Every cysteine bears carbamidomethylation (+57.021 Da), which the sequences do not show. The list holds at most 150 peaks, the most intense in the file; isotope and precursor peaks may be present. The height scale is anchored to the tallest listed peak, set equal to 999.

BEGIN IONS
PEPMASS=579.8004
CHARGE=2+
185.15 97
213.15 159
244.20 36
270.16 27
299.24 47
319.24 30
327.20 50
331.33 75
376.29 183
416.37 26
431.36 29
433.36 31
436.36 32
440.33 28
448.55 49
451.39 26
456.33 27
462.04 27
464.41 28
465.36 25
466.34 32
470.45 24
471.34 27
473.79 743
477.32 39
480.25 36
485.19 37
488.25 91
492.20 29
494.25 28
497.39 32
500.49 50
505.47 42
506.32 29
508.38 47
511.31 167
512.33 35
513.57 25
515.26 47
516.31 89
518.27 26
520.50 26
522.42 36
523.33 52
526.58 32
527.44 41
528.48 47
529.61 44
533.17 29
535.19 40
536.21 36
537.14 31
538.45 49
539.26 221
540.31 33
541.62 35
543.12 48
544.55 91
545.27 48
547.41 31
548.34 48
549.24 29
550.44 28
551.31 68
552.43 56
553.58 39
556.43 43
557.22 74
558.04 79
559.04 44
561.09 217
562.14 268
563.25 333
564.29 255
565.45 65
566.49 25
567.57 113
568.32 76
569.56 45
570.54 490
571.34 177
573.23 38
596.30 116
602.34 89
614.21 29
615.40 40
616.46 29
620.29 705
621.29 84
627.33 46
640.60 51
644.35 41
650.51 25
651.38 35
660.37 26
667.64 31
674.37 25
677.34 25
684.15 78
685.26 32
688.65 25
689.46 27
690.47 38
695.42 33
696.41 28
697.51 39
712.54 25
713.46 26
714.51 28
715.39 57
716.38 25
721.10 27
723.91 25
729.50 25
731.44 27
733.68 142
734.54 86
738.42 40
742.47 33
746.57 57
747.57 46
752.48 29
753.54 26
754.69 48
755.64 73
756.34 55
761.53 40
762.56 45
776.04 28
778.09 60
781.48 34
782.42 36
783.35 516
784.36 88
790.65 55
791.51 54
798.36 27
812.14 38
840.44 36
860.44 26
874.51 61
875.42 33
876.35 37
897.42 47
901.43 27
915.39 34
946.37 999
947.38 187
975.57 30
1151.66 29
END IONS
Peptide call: LVYYGPFGSR 0.99
Mods: none; Molecular formula: C56H79N13O14; Calculated mass: 1157.5869 Da; Precursor error: -0.6 ppm; Share of listed intensity explained: 47%; Bond coverage: 6 of 9; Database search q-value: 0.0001; Neutral mass: 1157.586 Da; Order not fixed by the main ion series: L1-V2, P6-F7, S9-R10
Fragment matches: 946.37 (y8), 473.79 (y8^2+), 620.29 (y6), 783.35 (y7), 570.54 (parent-18^2+), 563.25 (y5), 539.26 (b4), 947.38 (y8 13C), 376.29 (b3), 511.31 (a4), 213.15 (b2), 596.30 (b5), 185.15 (a2), 602.34 (y6-18), 784.36 (y7 13C), 621.29 (y6 13C), 545.27 (y5-18), 897.42 (b8), 840.44 (b7), 540.31 (b4 13C), 319.24 (y3)

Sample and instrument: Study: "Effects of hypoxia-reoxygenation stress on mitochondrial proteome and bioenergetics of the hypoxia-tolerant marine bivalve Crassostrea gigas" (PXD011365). Source species: Magallana gigas. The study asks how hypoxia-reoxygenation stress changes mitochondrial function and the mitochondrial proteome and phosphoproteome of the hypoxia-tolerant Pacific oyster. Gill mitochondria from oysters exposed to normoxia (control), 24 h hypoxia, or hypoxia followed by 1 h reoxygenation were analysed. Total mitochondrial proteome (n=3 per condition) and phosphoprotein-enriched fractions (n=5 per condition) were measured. Sample details: material: gill mitochondria; extract: phosphoprotein-enriched mitochondrial proteins. Proteolysis: trypsin. Fragments were measured at unit resolution, so match them within 0.5 m/z.